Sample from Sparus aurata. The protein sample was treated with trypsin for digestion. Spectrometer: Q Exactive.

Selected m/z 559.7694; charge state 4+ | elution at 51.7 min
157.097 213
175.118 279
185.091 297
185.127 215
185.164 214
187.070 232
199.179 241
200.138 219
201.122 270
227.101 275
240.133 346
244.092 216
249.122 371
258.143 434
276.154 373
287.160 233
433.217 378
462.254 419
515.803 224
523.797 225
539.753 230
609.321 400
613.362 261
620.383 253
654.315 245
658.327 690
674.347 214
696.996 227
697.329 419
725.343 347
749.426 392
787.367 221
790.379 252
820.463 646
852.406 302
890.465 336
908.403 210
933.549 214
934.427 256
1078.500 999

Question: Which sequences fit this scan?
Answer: FERPAGEGGEKPEGGEFSVEK [99%]

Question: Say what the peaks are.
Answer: [(276.154, "y2"), (462.254, "y4"), (609.321, "y5"), (852.406, "y8"), (1078.500, "y10"), (539.753, "y10²⁺"), (725.343, "y14²⁺"), (696.996, "y20³⁺"), (433.217, "b3"), (658.327, "b6"), (787.367, "b7"), (258.143, "y2-H2O"), (249.122, "a2"), (187.070, "internal-GE"), (227.101, "internal-PE"), (244.092, "internal-GEG"), (697.329, "y20³⁺ M+1")]